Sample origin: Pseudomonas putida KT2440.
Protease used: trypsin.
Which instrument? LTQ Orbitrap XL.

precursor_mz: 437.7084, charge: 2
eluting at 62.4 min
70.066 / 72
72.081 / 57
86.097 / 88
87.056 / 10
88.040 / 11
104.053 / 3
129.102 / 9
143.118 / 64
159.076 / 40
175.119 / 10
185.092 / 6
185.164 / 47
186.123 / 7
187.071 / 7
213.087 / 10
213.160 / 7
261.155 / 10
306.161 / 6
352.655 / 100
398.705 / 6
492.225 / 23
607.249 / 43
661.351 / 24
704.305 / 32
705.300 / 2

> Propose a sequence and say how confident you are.
  GLPDGEMR (confidence 98%)

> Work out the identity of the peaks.
70.07 (imm(P)) | 86.10 (imm(L/I)) | 88.04 (imm(D)) | 104.05 (imm(M)) | 143.12 (a2) | 159.08 (int(GE-CO)) | 175.12 (y1) | 185.09 (int(PD-CO)) | 187.07 (int(GE)) | 213.09 (int(PD)) | 306.16 (y2) | 352.66 (y6^2+) | 492.23 (y4) | 607.25 (y5) | 704.31 (y6)

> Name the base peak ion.
The peak at m/z 352.655 is y6^2+: the last 6 residues (PDGEMR), charge 2+.

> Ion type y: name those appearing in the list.
y1, y2, y4, y5 and y6.

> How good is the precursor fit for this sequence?
The calculated m/z is 437.7080, so the error is +0.9 ppm.

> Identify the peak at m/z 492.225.
The ion y4 gives the peak at m/z 492.225; it corresponds to the last 4 residues (GEMR), charge 1+.